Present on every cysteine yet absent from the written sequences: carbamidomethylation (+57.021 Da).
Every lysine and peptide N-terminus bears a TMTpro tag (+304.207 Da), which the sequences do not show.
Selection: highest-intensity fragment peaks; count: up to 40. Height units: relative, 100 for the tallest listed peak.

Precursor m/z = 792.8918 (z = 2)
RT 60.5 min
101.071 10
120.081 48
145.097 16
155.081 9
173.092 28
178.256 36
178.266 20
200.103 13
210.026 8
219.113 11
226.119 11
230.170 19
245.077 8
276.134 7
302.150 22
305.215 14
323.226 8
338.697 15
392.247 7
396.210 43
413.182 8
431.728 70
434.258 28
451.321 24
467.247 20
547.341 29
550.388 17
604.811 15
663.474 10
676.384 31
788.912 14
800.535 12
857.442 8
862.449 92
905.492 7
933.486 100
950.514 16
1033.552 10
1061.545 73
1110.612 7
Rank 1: EIEDAAQFATAD
Reliability: secure
Molecular formula: C62[13C]7H106N14[15N]2O26 | Matched intensity: 57% | Species: Mus musculus | Neutral mass: 1583.769 Da | Stretches of unproven order: D4-A5, F8-D12
Explained peaks: 101.071 = Q immonium, 120.081 = F immonium, 145.097 = int(AT-CO), 155.081 = int(AT-H2O), 173.092 = int(AT), 200.103 = int(AQ), 219.113 = int(FA), 245.077 = int(ED), 276.134 = int(QF), 305.215 = tag ion, 434.258 = b1, 547.341 = b2, 676.384 = b3, 862.449 = b5, 905.492 = a6, 933.486 = b6, 1033.552 = a7, 1061.545 = b7

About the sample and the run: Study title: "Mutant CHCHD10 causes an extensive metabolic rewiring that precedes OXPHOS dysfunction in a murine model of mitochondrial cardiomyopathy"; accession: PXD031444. Organism(s): Mus musculus. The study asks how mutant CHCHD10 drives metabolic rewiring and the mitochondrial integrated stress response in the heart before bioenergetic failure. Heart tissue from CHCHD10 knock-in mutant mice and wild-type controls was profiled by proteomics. Digestion: trypsin. These are HCD spectra acquired on Orbitrap Fusion Lumos.